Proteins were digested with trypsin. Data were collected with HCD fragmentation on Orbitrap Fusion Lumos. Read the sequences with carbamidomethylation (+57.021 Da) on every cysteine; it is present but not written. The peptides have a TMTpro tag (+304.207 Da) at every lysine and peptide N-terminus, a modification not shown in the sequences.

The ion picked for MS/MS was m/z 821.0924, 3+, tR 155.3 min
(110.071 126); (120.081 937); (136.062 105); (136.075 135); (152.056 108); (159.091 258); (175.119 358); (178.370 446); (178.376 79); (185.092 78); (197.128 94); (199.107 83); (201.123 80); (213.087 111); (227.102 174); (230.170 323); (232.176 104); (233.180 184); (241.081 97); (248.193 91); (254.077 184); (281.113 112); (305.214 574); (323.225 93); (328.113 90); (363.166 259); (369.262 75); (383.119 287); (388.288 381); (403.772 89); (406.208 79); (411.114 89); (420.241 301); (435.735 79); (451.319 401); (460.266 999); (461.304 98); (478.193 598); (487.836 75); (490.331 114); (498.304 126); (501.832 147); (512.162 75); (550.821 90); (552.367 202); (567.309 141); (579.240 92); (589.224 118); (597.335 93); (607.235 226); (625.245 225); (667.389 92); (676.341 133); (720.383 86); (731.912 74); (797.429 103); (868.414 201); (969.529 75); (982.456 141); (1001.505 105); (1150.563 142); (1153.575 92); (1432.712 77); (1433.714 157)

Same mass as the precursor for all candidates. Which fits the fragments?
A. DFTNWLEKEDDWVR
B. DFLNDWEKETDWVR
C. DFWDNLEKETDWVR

Candidate C. In terms of matched b and y ions, the counts are 5 for A, 6 for B and 9 for C.

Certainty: almost certain
Labelled peaks:
immonium F	120.081
immonium W	159.091
y1+	175.119
intact tag	305.214
b1+	420.241
y3+	460.266
b2+	567.309
y5+	676.341
y10++	797.429
b4+	868.414
b5+	982.456
b11++	1001.505